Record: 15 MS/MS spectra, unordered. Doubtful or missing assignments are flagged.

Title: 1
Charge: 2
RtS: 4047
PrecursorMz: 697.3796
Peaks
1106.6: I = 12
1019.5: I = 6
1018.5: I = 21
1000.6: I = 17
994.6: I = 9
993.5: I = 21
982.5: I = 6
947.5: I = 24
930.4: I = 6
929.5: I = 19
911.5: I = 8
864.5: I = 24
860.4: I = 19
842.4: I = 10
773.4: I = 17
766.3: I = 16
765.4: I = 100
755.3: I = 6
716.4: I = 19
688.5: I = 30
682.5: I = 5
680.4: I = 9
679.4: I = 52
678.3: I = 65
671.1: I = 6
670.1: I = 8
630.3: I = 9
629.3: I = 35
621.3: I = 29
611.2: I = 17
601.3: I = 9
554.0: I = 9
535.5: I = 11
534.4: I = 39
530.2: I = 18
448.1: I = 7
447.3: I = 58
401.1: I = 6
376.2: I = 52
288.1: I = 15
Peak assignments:
y1: 376.2
y2: 447.3
y3: 534.4
y4: 621.3
y5: 678.3
y6: 765.4
y7: 864.5
y8: 993.5
y9: 1106.6
y9 2+: 554.0
b2: 288.1
b3: 401.1
b4: 530.2
b5: 629.3
b6: 716.4
b7: 773.4
b8: 860.4
b9: 947.5
b10: 1018.5
b7-H2O: 755.3
b8-H2O: 842.4
b9-H2O: 929.5
a5: 601.3
parent-H2O 2+: 688.5
y2 isotope: 448.1
y3 isotope: 535.5
b5 isotope: 630.3
y6 isotope: 766.3
b9-H2O isotope: 930.4
y8 isotope: 994.6
b10 isotope: 1019.5
Putative IDs:
#1 TWIEVSGSSAK[TMT6plex] 0.99
Elemental formula: C59[13C]4H101N14[15N]O20
Intensity explained: 85%
Cleavages seen: 9 of 10
Order not shown by the fragments: T1-W2

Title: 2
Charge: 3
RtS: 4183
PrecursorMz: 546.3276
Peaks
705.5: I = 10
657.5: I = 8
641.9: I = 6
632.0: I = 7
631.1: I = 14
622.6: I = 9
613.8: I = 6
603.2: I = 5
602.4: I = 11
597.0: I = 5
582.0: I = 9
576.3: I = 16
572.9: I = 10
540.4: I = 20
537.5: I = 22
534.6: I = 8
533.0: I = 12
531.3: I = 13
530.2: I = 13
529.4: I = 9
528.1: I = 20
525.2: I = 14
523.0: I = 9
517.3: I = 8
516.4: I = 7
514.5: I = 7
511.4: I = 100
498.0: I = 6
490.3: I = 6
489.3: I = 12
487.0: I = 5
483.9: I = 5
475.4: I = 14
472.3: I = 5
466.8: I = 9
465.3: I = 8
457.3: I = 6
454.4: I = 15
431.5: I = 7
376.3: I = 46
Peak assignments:
y1: 376.3
y2: 475.4
y3: 576.3
y4: 705.5
b7 2+: 466.8
b8 2+: 531.3
b9 2+: 582.0
Putative IDs:
#1 AGGK[TMT6plex]EFLETVK[TMT6plex] 0.45

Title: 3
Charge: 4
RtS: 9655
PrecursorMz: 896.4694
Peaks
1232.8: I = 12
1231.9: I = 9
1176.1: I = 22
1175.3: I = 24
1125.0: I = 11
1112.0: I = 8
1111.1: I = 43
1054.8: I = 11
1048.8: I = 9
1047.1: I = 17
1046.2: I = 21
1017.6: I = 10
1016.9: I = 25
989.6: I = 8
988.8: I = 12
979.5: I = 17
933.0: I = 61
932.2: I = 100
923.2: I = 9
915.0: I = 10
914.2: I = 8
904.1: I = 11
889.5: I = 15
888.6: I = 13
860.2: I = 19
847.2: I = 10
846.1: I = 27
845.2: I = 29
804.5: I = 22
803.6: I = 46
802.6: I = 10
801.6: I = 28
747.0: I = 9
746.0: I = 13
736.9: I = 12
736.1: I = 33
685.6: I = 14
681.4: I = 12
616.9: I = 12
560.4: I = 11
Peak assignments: no assignments
Putative IDs: unknown

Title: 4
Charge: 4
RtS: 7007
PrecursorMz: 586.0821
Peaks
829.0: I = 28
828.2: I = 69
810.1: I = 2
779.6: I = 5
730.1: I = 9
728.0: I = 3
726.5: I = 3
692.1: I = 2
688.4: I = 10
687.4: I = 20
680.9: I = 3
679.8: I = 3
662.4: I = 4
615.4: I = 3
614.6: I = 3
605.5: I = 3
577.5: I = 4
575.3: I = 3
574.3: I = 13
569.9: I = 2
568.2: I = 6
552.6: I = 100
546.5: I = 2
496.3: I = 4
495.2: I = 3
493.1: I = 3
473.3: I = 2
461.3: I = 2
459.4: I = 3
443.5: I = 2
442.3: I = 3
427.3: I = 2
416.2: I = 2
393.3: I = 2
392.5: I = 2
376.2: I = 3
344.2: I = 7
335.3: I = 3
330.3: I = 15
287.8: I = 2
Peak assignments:
y14 2+: 730.1
y15 2+: 779.6
y16 2+: 828.2
y16 3+: 552.6
b2: 459.4
b3: 574.3
b4: 687.4
b3 isotope: 575.3
b4 isotope: 688.4
Putative IDs:
#1 TK[TMT6plex]DLPVTEAVFSALVTGHAR 0.90
Elemental formula: C102[13C]4H174N27[15N]O31
Intensity explained: 64%
Cleavages seen: 5 of 19
Order not shown by the fragments: T1-K2, T7-R20

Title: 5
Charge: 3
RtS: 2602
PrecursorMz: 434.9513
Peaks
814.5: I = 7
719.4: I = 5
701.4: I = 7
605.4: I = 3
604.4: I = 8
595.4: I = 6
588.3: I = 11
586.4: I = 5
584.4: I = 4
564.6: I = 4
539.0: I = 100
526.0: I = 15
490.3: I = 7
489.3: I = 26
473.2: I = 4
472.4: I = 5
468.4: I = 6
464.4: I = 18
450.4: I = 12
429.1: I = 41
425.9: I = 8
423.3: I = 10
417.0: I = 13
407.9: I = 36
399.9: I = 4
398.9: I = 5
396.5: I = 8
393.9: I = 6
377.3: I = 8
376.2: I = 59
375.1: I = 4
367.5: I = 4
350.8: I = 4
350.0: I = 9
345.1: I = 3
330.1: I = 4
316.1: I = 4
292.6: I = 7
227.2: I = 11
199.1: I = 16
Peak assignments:
y1: 376.2
y2: 489.3
y3: 604.4
y4: 719.4
y5 2+: 539.0
y6 2+: 595.4
b2: 227.2
b3: 584.4
b4 2+: 350.0
b5: 814.5
b5 2+: 407.9
b6 2+: 464.4
y2-NH3: 472.4
y4-H2O: 701.4
a2: 199.1
parent-H2O 3+: 429.1
y1 isotope: 377.3
y2 isotope: 490.3
y3 isotope: 605.4
Putative IDs:
#1 IIK[TMT6plex]DDIK[TMT6plex] 0.99
Elemental formula: C54[13C]8H109N11[15N]2O16
Intensity explained: 73%
Cleavages seen: 6 of 6
Order not shown by the fragments: none

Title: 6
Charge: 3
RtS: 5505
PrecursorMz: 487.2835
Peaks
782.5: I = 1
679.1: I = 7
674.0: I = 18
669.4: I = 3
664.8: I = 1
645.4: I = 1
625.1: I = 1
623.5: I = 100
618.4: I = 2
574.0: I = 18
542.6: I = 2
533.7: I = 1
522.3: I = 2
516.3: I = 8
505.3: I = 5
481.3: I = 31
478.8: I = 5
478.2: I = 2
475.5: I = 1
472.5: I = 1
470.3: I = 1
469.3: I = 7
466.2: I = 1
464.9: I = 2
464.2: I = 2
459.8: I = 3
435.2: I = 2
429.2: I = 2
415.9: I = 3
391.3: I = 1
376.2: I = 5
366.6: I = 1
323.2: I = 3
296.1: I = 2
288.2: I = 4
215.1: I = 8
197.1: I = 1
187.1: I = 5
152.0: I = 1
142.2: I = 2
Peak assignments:
y1: 376.2
y2: 505.3
y3: 618.4
y5 2+: 459.8
y6 2+: 516.3
y7 2+: 574.0
y8 2+: 623.5
y9 2+: 674.0
b2: 215.1
b8 2+: 478.2
b9 2+: 542.6
b8-H2O 2+: 469.3
a2: 187.1
parent-H2O 3+: 481.3
Putative IDs:
#1 LTVDLHYLEK[TMT6plex] 0.99
Elemental formula: C65[13C]4H111N14[15N]O19
Intensity explained: 80%
Cleavages seen: 8 of 9
Order not shown by the fragments: H6-Y7

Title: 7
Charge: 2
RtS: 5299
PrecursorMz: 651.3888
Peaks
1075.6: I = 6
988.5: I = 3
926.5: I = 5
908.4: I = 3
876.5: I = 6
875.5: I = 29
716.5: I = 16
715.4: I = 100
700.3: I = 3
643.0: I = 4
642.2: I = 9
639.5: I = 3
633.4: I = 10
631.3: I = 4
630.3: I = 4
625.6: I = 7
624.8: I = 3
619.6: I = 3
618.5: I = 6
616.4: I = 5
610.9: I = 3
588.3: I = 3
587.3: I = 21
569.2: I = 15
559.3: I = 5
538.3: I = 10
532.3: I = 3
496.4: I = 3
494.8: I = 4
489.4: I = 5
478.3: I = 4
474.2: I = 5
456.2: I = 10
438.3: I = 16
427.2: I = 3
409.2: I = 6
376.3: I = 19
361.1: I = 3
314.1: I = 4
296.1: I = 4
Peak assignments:
y1: 376.3
y2: 489.4
y3: 618.5
y4: 715.4
y5: 875.5
y5 2+: 438.3
y6: 988.5
y6 2+: 494.8
y7: 1075.6
y7 2+: 538.3
b3: 314.1
b4: 427.2
b5: 587.3
b8: 926.5
b3-H2O: 296.1
b4-H2O: 409.2
b5-H2O: 569.2
b8-H2O: 908.4
a5: 559.3
parent-H2O 2+: 642.2
b5 isotope: 588.3
y4 isotope: 716.5
y5 isotope: 876.5
Putative IDs:
#1 ILSLC[Carbamidomethyl]PEIK[TMT6plex] 0.99
Elemental formula: C56[13C]4H105N12[15N]O16S
Intensity explained: 80%
Cleavages seen: 7 of 8
Order not shown by the fragments: none

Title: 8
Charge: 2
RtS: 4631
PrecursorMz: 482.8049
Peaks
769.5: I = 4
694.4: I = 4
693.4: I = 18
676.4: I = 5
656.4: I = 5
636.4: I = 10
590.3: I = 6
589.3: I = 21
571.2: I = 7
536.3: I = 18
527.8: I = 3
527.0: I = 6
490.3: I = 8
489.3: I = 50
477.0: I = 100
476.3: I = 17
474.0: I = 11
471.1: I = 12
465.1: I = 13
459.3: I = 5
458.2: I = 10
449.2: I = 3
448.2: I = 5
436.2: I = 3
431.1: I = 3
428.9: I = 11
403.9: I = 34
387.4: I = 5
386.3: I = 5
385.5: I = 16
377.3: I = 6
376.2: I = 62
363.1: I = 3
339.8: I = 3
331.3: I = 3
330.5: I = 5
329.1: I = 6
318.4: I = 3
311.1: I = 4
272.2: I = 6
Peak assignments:
y1: 376.2
y2: 489.3
y3: 636.4
y4: 693.4
y5 2+: 403.9
b3: 272.2
b4: 329.1
b5: 476.3
b6: 589.3
y4-NH3: 676.4
b4-H2O: 311.1
b5-H2O: 458.2
b6-H2O: 571.2
a5: 448.2
parent-H2O 2+: 474.0
y1 isotope: 377.3
y2 isotope: 490.3
b6 isotope: 590.3
y4 isotope: 694.4
Putative IDs:
#1 SALGFIK[TMT6plex] 0.99
Elemental formula: C43[13C]4H78N9[15N]O11
Intensity explained: 56%
Cleavages seen: 5 of 6
Order not shown by the fragments: S1-A2

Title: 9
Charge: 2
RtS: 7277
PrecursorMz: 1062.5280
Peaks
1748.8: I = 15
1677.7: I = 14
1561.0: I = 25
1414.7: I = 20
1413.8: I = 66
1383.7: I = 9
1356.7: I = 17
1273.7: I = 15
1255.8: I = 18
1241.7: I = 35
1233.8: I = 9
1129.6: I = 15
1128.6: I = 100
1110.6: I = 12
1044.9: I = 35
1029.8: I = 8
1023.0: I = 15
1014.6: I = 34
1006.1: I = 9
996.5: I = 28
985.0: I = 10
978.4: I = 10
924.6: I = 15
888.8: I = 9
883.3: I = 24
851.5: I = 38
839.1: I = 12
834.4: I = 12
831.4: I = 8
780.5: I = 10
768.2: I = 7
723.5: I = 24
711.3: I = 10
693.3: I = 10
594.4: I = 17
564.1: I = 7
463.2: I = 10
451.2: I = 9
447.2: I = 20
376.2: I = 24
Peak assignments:
y1: 376.2
y2: 447.2
y3: 594.4
y4: 723.5
y5: 851.5
y6: 1014.6
y7: 1128.6
y8: 1241.7
y9: 1356.7
y10: 1413.8
y11: 1561.0
y12 2+: 831.4
y13 2+: 888.8
y14 2+: 924.6
y15 2+: 1006.1
b4: 463.2
b5: 564.1
b6: 711.3
b7: 768.2
b8: 883.3
b9: 996.5
b11: 1273.7
b14: 1677.7
b15: 1748.8
y5-NH3: 834.4
b6-H2O: 693.3
b9-H2O: 978.4
b12-H2O: 1383.7
y7-H2O or b10: 1110.6
y7 isotope: 1129.6
y10 isotope: 1414.7
Putative IDs:
#1 IYADTFGDINYQEFAK[TMT6plex] 0.99
Elemental formula: C96[13C]4H143N20[15N]O30
Intensity explained: 84%
Cleavages seen: 15 of 15
Order not shown by the fragments: none

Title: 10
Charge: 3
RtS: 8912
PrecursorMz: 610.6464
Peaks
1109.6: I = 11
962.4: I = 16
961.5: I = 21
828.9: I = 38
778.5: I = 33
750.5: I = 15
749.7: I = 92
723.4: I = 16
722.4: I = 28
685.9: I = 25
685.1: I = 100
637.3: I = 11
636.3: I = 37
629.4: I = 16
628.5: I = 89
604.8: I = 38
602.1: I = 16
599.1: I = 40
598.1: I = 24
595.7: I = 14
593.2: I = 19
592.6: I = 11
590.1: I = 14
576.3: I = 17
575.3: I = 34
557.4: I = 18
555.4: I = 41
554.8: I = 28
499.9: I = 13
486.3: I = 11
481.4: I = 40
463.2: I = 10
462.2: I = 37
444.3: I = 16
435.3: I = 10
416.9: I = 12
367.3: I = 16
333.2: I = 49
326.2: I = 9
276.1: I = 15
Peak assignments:
y2: 276.1
y3: 333.2
y4: 462.2
y5: 575.3
y6: 722.4
y7 2+: 435.3
y8 2+: 499.9
y10 2+: 598.1
b4: 636.3
b5 2+: 367.3
b6 2+: 416.9
b7: 961.5
b7 2+: 481.4
b8 2+: 554.8
b9 2+: 628.5
b10 2+: 685.1
b11 2+: 749.7
b13 2+: 828.9
y4-H2O: 444.3
y5-H2O: 557.4
parent-H2O 3+: 604.8
y4 isotope: 463.2
y5 isotope: 576.3
b4 isotope: 637.3
y6 isotope: 723.4
b7 isotope: 962.4
Putative IDs:
#1 [TMT6plex]-N[Deamidated]GYAPVEFFLEGTR 0.95
Elemental formula: C82[13C]4H125N18[15N]O25
Intensity explained: 75%
Cleavages seen: 10 of 13
Order not shown by the fragments: N1-A4

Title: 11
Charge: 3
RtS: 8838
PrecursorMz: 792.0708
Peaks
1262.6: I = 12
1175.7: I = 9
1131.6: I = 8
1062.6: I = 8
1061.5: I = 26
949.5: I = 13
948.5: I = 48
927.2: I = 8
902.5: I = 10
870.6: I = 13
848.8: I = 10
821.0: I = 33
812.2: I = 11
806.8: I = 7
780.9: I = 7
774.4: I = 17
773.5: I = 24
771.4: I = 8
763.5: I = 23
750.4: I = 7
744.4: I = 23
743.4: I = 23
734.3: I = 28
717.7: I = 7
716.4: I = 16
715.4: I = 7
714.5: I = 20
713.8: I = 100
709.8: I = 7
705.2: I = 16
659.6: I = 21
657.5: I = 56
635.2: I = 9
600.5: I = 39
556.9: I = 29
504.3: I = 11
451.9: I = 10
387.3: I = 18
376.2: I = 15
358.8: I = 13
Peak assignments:
y1: 376.2
y2: 504.3
y4: 716.4
y4 2+: 358.8
y5: 773.5
y5 2+: 387.3
y6: 902.5
y6 2+: 451.9
y8 2+: 556.9
y9 2+: 600.5
y10 2+: 657.5
y11 2+: 713.8
y12 2+: 763.5
y13 2+: 821.0
y14 2+: 870.6
b6: 635.2
b7: 734.3
b9: 948.5
b10: 1061.5
b11: 1175.7
b12: 1262.6
y13-H2O 2+: 812.2
y15 2+ or b18-H2O 2+: 927.2
b9 isotope: 949.5
b10 isotope: 1062.6
Putative IDs:
#1 DGYADIVDVLNSPLEGPDQK[TMT6plex] 0.99
Elemental formula: C101[13C]4H165N24[15N]O37
Intensity explained: 75%
Cleavages seen: 12 of 19
Order not shown by the fragments: D1-I6, P13-L14, P17-D18

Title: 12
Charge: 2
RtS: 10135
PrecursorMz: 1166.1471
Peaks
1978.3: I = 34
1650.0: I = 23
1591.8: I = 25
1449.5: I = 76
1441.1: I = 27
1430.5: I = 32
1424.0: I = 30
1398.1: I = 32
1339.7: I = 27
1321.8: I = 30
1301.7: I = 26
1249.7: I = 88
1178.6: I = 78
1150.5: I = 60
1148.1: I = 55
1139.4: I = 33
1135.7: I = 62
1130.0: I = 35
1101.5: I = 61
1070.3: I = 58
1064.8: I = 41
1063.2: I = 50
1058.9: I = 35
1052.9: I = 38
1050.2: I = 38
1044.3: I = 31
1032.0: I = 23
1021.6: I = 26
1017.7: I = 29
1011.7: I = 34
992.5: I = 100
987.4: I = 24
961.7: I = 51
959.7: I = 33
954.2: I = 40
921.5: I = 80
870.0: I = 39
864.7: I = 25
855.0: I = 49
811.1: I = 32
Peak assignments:
y6: 921.5
y7: 992.5
y9: 1178.6
y10: 1249.7
y14: 1650.0
b13: 1339.7
b8-H2O: 864.7
b11-H2O: 1135.7
b13-H2O: 1321.8
Putative IDs:
#1 LVLEQVVTSIASVADTAEEK[TMT6plex] 0.90
Elemental formula: C99[13C]4H176N23[15N]O36
Intensity explained: 30%
Cleavages seen: 5 of 19
Order not shown by the fragments: L1-V6, V7-I10, S12-V13, D15-K20

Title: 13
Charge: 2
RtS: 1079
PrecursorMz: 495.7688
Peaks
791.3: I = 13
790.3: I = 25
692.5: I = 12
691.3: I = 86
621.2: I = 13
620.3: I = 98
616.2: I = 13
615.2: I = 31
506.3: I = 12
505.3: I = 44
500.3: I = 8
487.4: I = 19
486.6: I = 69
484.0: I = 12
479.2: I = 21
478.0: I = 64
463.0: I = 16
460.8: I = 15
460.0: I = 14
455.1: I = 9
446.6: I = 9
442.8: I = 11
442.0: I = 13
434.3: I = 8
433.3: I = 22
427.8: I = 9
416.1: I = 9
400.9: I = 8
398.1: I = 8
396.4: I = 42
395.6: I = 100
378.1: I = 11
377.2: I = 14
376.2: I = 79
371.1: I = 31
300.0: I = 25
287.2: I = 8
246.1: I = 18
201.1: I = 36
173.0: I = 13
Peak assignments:
y1: 376.2
y2: 505.3
y3: 620.3
y4: 691.3
y5: 790.3
y5 2+: 395.6
b2: 201.1
b3: 300.0
b4: 371.1
b6: 615.2
a2: 173.0
parent-H2O 2+: 486.6
y1 isotope: 377.2
y2 isotope: 506.3
b6 isotope: 616.2
y3 isotope: 621.2
y4 isotope: 692.5
y5 isotope: 791.3
Putative IDs:
#1 AEVADEK[TMT6plex] 0.99
Elemental formula: C39[13C]4H72N9[15N]O16
Intensity explained: 67%
Cleavages seen: 5 of 6
Order not shown by the fragments: A1-E2

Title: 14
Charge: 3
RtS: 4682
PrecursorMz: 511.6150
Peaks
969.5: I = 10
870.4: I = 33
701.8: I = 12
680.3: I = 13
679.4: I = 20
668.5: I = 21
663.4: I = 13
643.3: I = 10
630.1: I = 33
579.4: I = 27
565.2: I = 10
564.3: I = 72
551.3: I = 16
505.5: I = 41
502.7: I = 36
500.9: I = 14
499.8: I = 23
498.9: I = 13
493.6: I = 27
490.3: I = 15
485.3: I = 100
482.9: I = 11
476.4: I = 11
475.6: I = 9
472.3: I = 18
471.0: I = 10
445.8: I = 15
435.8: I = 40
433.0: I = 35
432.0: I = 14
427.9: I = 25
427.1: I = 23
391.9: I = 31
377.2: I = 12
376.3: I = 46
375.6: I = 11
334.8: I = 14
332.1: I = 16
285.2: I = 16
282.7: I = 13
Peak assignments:
y1: 376.3
y3: 564.3
y3 2+: 282.7
y4: 663.4
y4 2+: 332.1
y6 2+: 445.8
b7: 643.3
b9: 870.4
b9 2+: 435.8
b10: 969.5
b10 2+: 485.3
b12 2+: 579.4
y2-NH3: 490.3
b10-H2O 2+: 476.4
y1 isotope: 377.2
y3 isotope: 565.2
Putative IDs:
#1 AGSEGLQQVVGMK[TMT6plex] 0.80

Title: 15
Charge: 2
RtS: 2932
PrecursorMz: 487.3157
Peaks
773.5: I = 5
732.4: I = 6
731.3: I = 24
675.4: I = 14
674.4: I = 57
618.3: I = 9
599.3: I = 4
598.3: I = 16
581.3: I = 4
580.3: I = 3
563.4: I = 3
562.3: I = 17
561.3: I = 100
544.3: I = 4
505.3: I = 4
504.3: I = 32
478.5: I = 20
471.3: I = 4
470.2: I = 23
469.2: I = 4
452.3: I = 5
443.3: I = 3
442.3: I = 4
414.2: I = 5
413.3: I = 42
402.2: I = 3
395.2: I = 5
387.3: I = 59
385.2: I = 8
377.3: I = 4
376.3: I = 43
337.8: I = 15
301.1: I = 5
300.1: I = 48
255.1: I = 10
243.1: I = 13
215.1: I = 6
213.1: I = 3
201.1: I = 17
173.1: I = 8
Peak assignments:
y1: 376.3
y2: 504.3
y3: 561.3
y4: 674.4
y4 2+: 337.8
y5: 773.5
y5 2+: 387.3
b2: 201.1
b3: 300.1
b4: 413.3
b5: 470.2
b6: 598.3
y3-NH3: 544.3
b4-H2O: 395.2
b5-H2O: 452.3
b6-H2O: 580.3
b6-NH3: 581.3
a2: 173.1
a4: 385.2
a5: 442.3
parent-H2O 2+: 478.5
y1 isotope: 377.3
b4 isotope: 414.2
b5 isotope: 471.3
y2 isotope: 505.3
y3 isotope: 562.3
b6 isotope: 599.3
y4 isotope: 675.4
Putative IDs:
#1 SLVLGQK[TMT6plex] 0.99
Elemental formula: C41[13C]4H81N10[15N]O12
Intensity explained: 86%
Cleavages seen: 5 of 6
Order not shown by the fragments: S1-L2

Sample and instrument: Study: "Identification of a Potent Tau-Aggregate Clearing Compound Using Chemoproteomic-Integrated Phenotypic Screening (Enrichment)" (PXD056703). Source species: Homo sapiens. Sample conditions: strain: SH-SY5Y; material: cell lysate; extract: streptavidin enrichment of probe-labelled proteins. The protein sample was treated with trypsin for digestion. The measurements used Orbitrap Fusion Lumos as the mass spectrometer and CID for fragmentation. Low-resolution MS/MS; allow 0.5 m/z on fragment masses.